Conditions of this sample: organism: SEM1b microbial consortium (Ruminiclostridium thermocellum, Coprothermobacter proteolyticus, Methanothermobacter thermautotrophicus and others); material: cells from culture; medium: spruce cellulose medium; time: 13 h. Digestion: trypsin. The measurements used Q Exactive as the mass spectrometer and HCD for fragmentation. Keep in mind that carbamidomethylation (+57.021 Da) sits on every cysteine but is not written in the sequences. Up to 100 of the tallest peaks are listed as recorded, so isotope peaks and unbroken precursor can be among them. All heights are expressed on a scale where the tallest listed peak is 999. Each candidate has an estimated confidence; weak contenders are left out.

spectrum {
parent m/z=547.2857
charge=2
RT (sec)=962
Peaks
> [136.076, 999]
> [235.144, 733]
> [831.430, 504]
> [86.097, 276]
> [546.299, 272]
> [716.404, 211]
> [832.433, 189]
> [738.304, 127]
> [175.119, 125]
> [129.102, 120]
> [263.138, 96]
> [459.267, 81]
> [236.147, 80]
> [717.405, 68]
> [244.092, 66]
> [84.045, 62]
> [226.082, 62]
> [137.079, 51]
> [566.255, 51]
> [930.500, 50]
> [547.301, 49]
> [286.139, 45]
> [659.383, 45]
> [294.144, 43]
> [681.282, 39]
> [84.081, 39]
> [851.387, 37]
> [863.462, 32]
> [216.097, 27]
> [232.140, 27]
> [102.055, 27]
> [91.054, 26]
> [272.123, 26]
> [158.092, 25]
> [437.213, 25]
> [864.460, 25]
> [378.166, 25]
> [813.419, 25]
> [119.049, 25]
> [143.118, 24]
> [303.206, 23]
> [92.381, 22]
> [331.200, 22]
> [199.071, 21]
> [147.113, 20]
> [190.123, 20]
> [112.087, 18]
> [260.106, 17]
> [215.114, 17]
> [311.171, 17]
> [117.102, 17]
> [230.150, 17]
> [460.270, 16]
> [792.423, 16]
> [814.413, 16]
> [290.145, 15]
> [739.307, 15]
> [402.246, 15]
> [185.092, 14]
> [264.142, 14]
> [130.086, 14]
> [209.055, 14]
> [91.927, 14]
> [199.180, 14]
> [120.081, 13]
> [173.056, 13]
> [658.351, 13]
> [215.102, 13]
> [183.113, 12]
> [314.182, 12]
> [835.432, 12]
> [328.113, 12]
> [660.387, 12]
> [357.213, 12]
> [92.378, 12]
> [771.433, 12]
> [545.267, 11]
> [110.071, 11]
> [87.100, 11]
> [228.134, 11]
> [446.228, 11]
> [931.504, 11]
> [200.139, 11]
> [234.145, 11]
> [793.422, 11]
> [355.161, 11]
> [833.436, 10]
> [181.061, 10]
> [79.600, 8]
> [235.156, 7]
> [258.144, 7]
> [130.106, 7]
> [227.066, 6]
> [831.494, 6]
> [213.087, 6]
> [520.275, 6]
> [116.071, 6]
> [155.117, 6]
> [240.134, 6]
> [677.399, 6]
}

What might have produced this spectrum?
1. YVDGLSGAVGR (99%)

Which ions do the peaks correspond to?
136.076	Imm-Y
235.144	a2
831.430	y9
86.097	Imm-L/I
716.404	y8
832.433	y9 13C
175.119	y1
263.138	b2
459.267	y5
236.147	a2 13C
717.405	y8 13C
137.079	Imm-Y 13C
930.500	y10
286.139	internal DGL
659.383	y7
216.097	internal SGA
232.140	y2
272.123	internal VDG
158.092	y1-NH3
378.166	b3
813.419	y9-H2O
112.087	Imm-R-NH3
215.114	y2-NH3
460.270	y5 13C
402.246	y4
264.142	b2 13C
173.056	internal DG
215.102	internal VD
314.182	y3-NH3
660.387	y7 13C
87.100	Imm-L/I 13C
228.134	internal GAV
931.504	y10 13C
833.436	y9 13C2
258.144	internal GLS
240.134	internal GLS-H2O